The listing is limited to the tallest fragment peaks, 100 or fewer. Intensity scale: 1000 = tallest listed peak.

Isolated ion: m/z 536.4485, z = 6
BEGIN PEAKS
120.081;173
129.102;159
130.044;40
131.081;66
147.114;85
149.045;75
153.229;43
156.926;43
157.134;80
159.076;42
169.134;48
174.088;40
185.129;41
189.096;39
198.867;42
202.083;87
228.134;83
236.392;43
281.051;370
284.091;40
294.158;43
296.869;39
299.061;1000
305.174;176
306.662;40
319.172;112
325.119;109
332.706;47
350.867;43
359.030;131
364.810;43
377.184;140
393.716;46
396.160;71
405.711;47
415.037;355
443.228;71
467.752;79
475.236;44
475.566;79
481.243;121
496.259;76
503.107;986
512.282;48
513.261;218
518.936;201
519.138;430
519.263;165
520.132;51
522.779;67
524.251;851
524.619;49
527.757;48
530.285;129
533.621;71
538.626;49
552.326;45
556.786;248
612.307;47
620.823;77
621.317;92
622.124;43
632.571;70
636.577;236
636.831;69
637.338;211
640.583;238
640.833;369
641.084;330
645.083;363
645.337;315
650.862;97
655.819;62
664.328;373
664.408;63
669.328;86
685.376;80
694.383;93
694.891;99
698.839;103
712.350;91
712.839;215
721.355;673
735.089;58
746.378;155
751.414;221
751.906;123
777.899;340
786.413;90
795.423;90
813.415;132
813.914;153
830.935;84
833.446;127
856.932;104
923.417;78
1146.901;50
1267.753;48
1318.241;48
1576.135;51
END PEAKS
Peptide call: KTM(+15.99)FLPVKPLESNSALNSQNEHTEVQKK
Estimated confidence: confident
Modifications: oxidation on M3
Chemical formula: C139H229N39O46S
Monoisotopic mass: 3212.6500 Da
Precursor error: -0.8 ppm
Intensity explained: 40%
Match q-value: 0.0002
Protein's organism: Schizosaccharomyces pombe
Ions assigned: 147.114: y1; 556.786: y9++; 620.823: y10++; 664.328: y11++; 443.228: y11+++; 721.355: y12++; 481.243: y12+++; 777.899: y13++; 518.936: y13+++; 813.415: y14++; 856.932: y15++; 377.184: b3; 189.096: b3++; 524.251: b4; 637.338: b5; 319.172: b5++; 833.446: b7; 650.862: b11++; 694.383: b12++; 751.414: b13++; 530.285: b14+++; 129.102: y1-H2O; 612.307: y10-NH3++; 655.819: y11-NH3++; 712.350: y12-H2O++; 712.839: y12-NH3++; 685.376: b12-H2O++; 786.413: b14-NH3++; 496.259: a4; 533.621: precursor-NH3^6; 396.160: int TM(+15.99)F; 664.408: int PVKPLE; 120.081: Imm-F; 694.891: b12++ 13C; 813.914: y14++ 13C

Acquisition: Sampled organism(s): Schizosaccharomyces pombe. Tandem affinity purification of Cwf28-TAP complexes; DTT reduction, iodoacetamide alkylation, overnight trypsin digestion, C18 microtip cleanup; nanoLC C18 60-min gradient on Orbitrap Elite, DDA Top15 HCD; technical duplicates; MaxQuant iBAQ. Proteins were proteolysed with trypsin. Acquired on LTQ Orbitrap Elite with HCD.